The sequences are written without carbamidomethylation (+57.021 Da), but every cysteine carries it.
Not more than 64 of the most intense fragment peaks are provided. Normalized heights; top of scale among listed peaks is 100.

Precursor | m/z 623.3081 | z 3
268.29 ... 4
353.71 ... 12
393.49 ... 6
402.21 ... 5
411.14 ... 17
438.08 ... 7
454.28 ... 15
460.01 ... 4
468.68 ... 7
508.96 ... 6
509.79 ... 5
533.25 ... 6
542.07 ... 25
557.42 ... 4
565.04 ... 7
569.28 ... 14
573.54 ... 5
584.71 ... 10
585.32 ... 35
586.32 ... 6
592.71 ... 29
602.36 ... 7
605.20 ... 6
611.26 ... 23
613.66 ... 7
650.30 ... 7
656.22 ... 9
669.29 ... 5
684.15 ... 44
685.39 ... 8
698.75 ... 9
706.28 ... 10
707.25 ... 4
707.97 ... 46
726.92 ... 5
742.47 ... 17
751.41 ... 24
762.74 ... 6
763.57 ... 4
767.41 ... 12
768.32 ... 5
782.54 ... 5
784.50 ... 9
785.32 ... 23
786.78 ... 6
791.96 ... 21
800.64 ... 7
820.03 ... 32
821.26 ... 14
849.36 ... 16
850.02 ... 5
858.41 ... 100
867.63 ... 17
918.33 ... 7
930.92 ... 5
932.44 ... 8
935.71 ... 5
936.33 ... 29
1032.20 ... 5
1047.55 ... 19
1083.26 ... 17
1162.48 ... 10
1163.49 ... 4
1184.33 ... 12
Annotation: y4 454.28 | y5 +D 569.28 | y6 +H 706.28 | y6^2 353.71 | y7^2 +D 411.14 | y8 +D 936.33 | y8^2 468.68 | y9 +F 1083.26 | y9^2 542.07 | y10 +T 1184.33 | y10^2 592.71 | b4 438.08 | b5 +F 585.32 | b6 +V 684.15 | b7 +T 785.32 | b8 +F 932.44 | b9 +D 1047.55 | b10 +D 1162.48 | b11^2 +H 650.30 | b12^2 +D 707.97 | b15^2 +SVD 858.41 | y8-18 918.33 | b7-18 767.41 | b12-18^2 698.75 | b14-18^2 791.96 | b15-18^2 849.36 | a6 656.22 | b13-18^2 or y13-18^2 742.47 | y13^2 or b13^2 751.41 | b5 M+1 586.32 | y6 M+1 707.25 | b10 M+1 1163.49
Sequences that fit:
1. R[Label:13C(6)]GFAFVTFDDHDSVDK[Label:13C(6)]	0.99
Chemical formula: C71[13C]12H118N22O27
Monoisotopic mass: 1866.8939 Da
Precursor error: +4.6 ppm
Bond coverage: 10 of 15
Observed mass: 1866.902 Da
Stretches of unproven order: R1-A4, S13-D15

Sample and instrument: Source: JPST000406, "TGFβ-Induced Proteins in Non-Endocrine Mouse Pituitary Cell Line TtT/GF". The sample is from Mus musculus. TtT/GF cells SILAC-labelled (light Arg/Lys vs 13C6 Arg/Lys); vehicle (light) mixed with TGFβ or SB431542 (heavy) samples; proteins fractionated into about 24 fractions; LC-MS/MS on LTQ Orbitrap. The digestion used trypsin. Measured on LTQ Orbitrap. Fragments were measured at unit resolution, so match them within 0.5 m/z.